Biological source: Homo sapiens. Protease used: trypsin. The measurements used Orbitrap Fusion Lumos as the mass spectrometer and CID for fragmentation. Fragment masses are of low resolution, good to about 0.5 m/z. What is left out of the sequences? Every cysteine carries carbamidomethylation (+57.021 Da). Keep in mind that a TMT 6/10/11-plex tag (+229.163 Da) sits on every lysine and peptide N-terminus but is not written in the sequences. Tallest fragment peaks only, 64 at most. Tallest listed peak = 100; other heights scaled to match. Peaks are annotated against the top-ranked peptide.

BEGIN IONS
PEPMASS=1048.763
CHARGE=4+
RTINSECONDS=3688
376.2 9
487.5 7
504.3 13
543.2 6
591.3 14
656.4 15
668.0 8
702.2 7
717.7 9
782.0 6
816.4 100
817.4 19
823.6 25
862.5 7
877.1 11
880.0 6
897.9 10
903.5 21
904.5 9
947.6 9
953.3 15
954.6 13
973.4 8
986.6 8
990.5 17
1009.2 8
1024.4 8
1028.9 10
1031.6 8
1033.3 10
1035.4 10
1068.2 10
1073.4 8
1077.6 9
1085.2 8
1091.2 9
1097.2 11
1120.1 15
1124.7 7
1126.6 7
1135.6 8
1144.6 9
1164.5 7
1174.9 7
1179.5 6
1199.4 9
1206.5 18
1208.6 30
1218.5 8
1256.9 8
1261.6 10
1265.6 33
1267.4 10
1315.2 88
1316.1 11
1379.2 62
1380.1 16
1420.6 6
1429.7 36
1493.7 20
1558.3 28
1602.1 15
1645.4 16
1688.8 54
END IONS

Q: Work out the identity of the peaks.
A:
  376.2 y1
  504.3 y2
  543.2 b3
  591.3 y3
  656.4 b4
  668.0 y10++
  816.4 y5
  817.4 y5 M+1
  903.5 y6
  904.5 y6 M+1
  973.4 y7-NH3
  990.5 y7
  1024.4 b8-H2O
  1077.6 y8
  1135.6 b19-H2O++
  1144.6 b19++
  1179.5 y30+++
  1206.5 y9
  1208.6 b20++
  1265.6 b21++
  1315.2 b22++
  1379.2 b23++
  1420.6 b24-H2O++
  1429.7 b24++
  1493.7 b25++
  1558.3 b26++
  1602.1 b27++
  1645.4 b28++
  1688.8 b29++

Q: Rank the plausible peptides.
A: AQNLPDSSPTQNYISMHSSQNVQTQESSSPQSQK (prob. 0.99)

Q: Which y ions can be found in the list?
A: y1, y2, y3, y5, y6, y7, y8, y9, y10 and y30.

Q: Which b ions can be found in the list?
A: b3, b4, b19, b20, b21, b22, b23, b24, b25, b26, b27, b28 and b29.

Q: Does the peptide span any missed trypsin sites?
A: Zero missed sites.